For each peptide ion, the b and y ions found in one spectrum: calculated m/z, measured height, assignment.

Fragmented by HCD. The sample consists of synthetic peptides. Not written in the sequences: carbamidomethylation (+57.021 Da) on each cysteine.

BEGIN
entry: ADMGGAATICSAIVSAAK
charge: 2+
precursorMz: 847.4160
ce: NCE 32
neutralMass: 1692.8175
147.113 (int. 13) y1;
187.071 (int. 13) b2;
218.150 (int. 14) y2;
289.187 (int. 10) y3;
376.219 (int. 45) y4;
432.155 (int. 16) b5;
475.287 (int. 37) y5;
503.192 (int. 27) b6;
574.229 (int. 9) b7;
588.372 (int. 14) y6;
659.409 (int. 8) y7;
746.441 (int. 30) y8;
906.471 (int. 100) y9;
1019.555 (int. 49) y10;
1106.460 (int. 6) b12;
1120.603 (int. 78) y11;
1191.640 (int. 66) y12;
1262.677 (int. 14) y13;
1319.699 (int. 13) y14;
1376.720 (int. 19) y15
END

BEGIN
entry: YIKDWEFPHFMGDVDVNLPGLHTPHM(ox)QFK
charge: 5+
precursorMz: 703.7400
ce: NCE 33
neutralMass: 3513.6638
147.113 (int. 6) y1;
277.155 (int. 6) b2;
285.141 (int. 1) y4^2+;
294.181 (int. 6) y2;
402.197 (int. 2) y6^2+;
422.240 (int. 3) y3;
436.889 (int. 24) y11^3+;
452.721 (int. 1) y7^2+;
455.221 (int. 1) b10^3+;
474.583 (int. 1) y12^3+;
520.277 (int. 9) b4;
521.250 (int. 9) y8^2+;
569.275 (int. 6) y4;
577.792 (int. 2) y9^2+;
589.273 (int. 1) b14^3+;
606.303 (int. 10) y10^2+;
608.793 (int. 3) b9^2+;
654.830 (int. 100) y11^2+;
655.328 (int. 77) y17^3+;
682.327 (int. 4) b10^2+;
706.334 (int. 9) y5;
711.372 (int. 8) y12^2+;
747.847 (int. 4) b11^2+;
768.393 (int. 10) y13^2+;
803.387 (int. 22) y6;
817.927 (int. 2) y14^2+;
833.872 (int. 20) b13^2+;
835.398 (int. 9) b6;
875.441 (int. 2) y15^2+;
883.406 (int. 7) b14^2+;
904.435 (int. 7) y7;
940.919 (int. 33) b15^2+;
982.467 (int. 6) b7;
990.453 (int. 7) b16^2+;
1041.493 (int. 4) y8;
1047.475 (int. 8) b17^2+;
1216.579 (int. 2) b9;
1308.652 (int. 2) y11
END

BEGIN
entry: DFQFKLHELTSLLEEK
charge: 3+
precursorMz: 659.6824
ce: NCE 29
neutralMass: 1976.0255
147.113 (int. 33) y1;
263.103 (int. 48) b2;
276.155 (int. 43) y2;
391.161 (int. 37) b3;
405.198 (int. 18) y3;
410.227 (int. 4) y7^2+;
458.737 (int. 36) b7^2+;
466.769 (int. 3) y8^2+;
518.282 (int. 24) y4;
523.259 (int. 73) b8^2+;
538.230 (int. 11) b4;
579.801 (int. 28) b9^2+;
599.819 (int. 23) y10^2+;
630.325 (int. 5) b10^2+;
631.366 (int. 19) y5;
656.361 (int. 26) y11^2+;
673.841 (int. 9) b11^2+;
718.398 (int. 46) y6;
720.409 (int. 33) y12^2+;
730.383 (int. 16) b12^2+;
779.409 (int. 12) b6;
786.925 (int. 8) b13^2+;
793.943 (int. 100) y13^2+;
819.446 (int. 73) y7;
851.446 (int. 16) b14^2+;
857.972 (int. 63) y14^2+;
915.967 (int. 9) b15^2+;
916.468 (int. 14) b7;
931.507 (int. 4) y15^2+;
932.530 (int. 42) y8;
1045.510 (int. 7) b8;
1061.573 (int. 24) y9;
1198.631 (int. 10) y10;
1311.715 (int. 7) y11
END

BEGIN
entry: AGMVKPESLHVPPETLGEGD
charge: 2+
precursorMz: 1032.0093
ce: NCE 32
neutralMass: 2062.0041
191.066 (int. 1) y2;
260.106 (int. 24) b3;
359.175 (int. 10) b4;
377.130 (int. 1) y4;
487.270 (int. 1) b5;
490.214 (int. 2) y5;
525.774 (int. 2) b10^2+;
575.308 (int. 1) b11^2+;
591.262 (int. 2) y6;
787.406 (int. 2) b15^2+;
800.397 (int. 1) b8;
817.357 (int. 6) y8;
852.926 (int. 3) y16^2+;
913.481 (int. 2) b9;
914.410 (int. 100) y9;
936.980 (int. 3) b18^2+;
996.491 (int. 1) y19^2+;
1013.479 (int. 5) y10;
1050.540 (int. 12) b10;
1149.609 (int. 47) b11;
1246.661 (int. 2) b12;
1350.654 (int. 2) y13;
1472.757 (int. 1) b14;
1576.749 (int. 19) y15;
1686.888 (int. 1) b16;
1704.844 (int. 3) y16
END

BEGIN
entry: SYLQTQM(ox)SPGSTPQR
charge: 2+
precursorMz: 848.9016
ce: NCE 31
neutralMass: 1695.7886
175.119 (int. 11) y1;
251.103 (int. 63) b2;
303.178 (int. 2) y2;
364.187 (int. 23) b3;
371.696 (int. 2) y7^2+;
400.230 (int. 64) y3;
415.212 (int. 1) y8^2+;
488.729 (int. 1) y9^2+;
492.245 (int. 7) b4;
501.278 (int. 22) y4;
552.759 (int. 2) y10^2+;
588.310 (int. 7) y5;
593.293 (int. 7) b5;
603.283 (int. 3) y11^2+;
645.331 (int. 10) y6;
667.312 (int. 4) y12^2+;
721.352 (int. 3) b6;
723.854 (int. 5) y13^2+;
742.384 (int. 100) y7;
805.386 (int. 1) y14^2+;
829.416 (int. 60) y8;
868.387 (int. 4) b7;
955.419 (int. 3) b8;
976.452 (int. 41) y9;
1104.510 (int. 30) y10;
1109.493 (int. 1) b10;
1196.525 (int. 1) b11;
1205.558 (int. 48) y11;
1297.573 (int. 1) b12;
1333.616 (int. 15) y12;
1446.701 (int. 3) y13
END

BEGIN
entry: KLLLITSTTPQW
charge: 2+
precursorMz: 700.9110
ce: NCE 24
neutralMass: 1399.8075
205.097 (int. 28) y1;
242.186 (int. 1) b2;
333.156 (int. 6) y2;
355.270 (int. 4) b3;
430.208 (int. 100) y3;
468.354 (int. 10) b4;
531.256 (int. 6) y4;
534.837 (int. 1) b10^2+;
581.438 (int. 29) b5;
598.866 (int. 6) b11^2+;
632.304 (int. 1) y5;
682.486 (int. 9) b6;
719.336 (int. 4) y6;
769.518 (int. 3) b7;
820.384 (int. 12) y7;
870.566 (int. 5) b8;
933.468 (int. 3) y8;
971.614 (int. 47) b9;
1046.552 (int. 1) y9;
1068.666 (int. 2) b10;
1159.636 (int. 1) y10;
1196.725 (int. 17) b11
END